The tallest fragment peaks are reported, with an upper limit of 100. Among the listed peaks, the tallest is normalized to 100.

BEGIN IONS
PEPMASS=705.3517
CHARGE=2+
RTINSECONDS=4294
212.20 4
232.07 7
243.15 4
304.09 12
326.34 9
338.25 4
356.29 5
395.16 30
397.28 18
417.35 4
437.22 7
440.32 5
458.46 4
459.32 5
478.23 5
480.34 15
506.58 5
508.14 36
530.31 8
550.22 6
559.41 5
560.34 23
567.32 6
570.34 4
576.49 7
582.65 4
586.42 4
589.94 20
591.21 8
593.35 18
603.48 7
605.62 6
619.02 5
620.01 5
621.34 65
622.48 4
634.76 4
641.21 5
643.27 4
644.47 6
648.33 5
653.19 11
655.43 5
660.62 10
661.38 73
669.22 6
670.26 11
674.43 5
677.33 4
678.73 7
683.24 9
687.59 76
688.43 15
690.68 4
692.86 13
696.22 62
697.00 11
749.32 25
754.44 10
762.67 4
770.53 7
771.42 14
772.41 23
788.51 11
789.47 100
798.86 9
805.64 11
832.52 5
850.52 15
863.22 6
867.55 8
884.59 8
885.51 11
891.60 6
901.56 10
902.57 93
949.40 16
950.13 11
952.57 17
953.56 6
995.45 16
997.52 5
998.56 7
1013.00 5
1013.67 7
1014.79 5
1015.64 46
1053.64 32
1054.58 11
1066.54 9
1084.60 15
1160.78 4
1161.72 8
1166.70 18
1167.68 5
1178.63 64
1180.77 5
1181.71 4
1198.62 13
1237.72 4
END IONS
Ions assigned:
212.20 y2 +GK[+8.0142]
326.34 y3 +N
397.28 y4 +A
560.34 y5 +Y
661.38 y6 +T
789.47 y7 +Q
902.57 y8 +L
1015.64 y9 +L
1178.63 y10 +Y
589.94 y10^2
232.07 b2 +AC[+57.0215]
395.16 b3 +Y
621.34 b5 +LL
749.32 b6 +Q
850.52 b7 +T
1013.67 b8 +Y
1084.60 b9 +A
1198.62 b10 +N
771.42 y7-18
772.41 y7-17
885.51 y8-17
997.52 y9-18
998.56 y9-17
603.48 b5-18
832.52 b7-18
995.45 b8-18
1066.54 b9-18
480.34 a4
593.35 a5
508.14 b4 or y9^2
696.22 precursor-18^2
622.48 b5 13C
1014.79 b8 13C
Candidate sequences: {"AC[+57.0215]YLLQTYANGK[+8.0142]": "99%"}
Modifications: carbamidomethylation on C2 and a heavy SILAC label on K12
Calculated monoisotopic mass: 1408.6900 Da
Precursor error: -0.8 ppm
Share of listed intensity explained: 60%
Bond coverage: 9 of 11
Residues the ladder does not order: A1-C2, G11-K12

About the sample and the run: This one is from Staphylococcus aureus subsp. aureus str. Newman. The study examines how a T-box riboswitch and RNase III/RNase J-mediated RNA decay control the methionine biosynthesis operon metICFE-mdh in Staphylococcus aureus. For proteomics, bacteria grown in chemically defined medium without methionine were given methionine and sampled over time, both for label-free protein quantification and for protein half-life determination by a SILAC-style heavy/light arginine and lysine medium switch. Proteins were proteolysed with trypsin. Fragmentation used: CID. Fragment masses are of low resolution, good to about 0.5 m/z.